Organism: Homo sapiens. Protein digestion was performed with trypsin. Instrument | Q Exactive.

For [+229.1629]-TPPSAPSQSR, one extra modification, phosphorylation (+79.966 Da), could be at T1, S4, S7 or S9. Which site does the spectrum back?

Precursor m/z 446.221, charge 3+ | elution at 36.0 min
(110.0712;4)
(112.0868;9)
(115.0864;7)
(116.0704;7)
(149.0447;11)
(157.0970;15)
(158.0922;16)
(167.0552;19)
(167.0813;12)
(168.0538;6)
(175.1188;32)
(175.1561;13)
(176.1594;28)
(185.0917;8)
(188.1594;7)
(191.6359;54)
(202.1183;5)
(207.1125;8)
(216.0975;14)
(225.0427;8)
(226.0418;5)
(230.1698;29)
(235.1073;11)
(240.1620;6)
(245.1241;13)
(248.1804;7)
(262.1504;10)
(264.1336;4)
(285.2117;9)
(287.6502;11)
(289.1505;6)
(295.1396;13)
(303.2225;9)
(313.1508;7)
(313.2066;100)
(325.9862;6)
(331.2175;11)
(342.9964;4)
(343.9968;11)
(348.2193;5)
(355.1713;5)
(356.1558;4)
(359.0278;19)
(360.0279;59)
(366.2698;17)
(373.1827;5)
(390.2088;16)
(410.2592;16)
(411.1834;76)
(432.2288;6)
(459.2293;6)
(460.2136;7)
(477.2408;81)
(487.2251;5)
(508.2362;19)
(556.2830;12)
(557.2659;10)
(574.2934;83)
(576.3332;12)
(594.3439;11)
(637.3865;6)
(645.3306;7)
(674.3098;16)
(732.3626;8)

Answer: T1 ([+229.1629]-T[+79.9663]PPSAPSQSR). Modification at T1 explains b1 at 411.1834, b2 at 508.2362 and y7 at 732.3626; modification at S4 does not. Placement on T1 fits b1 at 411.1834, y4 at 477.2408 and y5 at 574.2934; placement on S7 does not. Compatible with b1 at 411.1834, y4 at 477.2408 and y5 at 574.2934: T1. Not compatible: S9.

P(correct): 99%
Matched peaks: 175.12 -> y1, 262.15 -> y2, 390.21 -> y3, 477.24 -> y4, 574.29 -> y5, 287.65 -> y5++, 645.33 -> y6, 732.36 -> y7, 411.18 -> b1, 508.24 -> b2, 158.09 -> y1-NH3, 245.12 -> y2-NH3, 373.18 -> y3-NH3, 459.23 -> y4-H2O, 460.21 -> y4-NH3, 556.28 -> y5-H2O, 557.27 -> y5-NH3, 410.26 -> b2-H3PO4, 594.34 -> b4-H3PO4, 674.31 -> b4-H2O, 157.10 -> int PS-CO, 167.08 -> int PS-H2O, 185.09 -> int PS, 216.10 -> int SQ, 295.14 -> int PSQ-H2O, 313.15 -> int PSQ, 112.09 -> immonium R-NH3, 230.17 -> whole tag